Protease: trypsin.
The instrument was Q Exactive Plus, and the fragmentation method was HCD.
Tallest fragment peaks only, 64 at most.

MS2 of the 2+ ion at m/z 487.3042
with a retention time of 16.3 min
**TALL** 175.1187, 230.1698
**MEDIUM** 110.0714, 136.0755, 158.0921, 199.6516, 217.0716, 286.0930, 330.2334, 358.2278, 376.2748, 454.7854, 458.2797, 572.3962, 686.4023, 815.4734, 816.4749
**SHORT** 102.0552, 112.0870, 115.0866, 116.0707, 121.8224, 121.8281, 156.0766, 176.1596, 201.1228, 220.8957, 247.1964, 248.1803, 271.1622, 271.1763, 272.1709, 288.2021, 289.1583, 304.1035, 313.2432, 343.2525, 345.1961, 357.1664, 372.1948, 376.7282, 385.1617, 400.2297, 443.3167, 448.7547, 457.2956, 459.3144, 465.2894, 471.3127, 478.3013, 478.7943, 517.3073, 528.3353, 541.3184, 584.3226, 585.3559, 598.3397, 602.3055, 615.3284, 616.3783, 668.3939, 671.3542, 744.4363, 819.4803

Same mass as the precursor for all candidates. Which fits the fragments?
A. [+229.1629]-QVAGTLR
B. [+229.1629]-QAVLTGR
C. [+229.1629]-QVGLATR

A

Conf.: very strong, 99%
Ion assignments:
  112.0870 imm(R-NH3)
  158.0921 y1-NH3
  175.1187 y1
  230.1698 whole tag
  271.1763 y2-NH3
  288.2021 y2
  330.2334 a1
  358.2278 b1
  457.2956 b2
  478.3013 parent-H2O++
  478.7943 parent-NH3++
  517.3073 y5
  528.3353 b3
  585.3559 b4
  616.3783 y6
  668.3939 b5-H2O
  686.4023 b5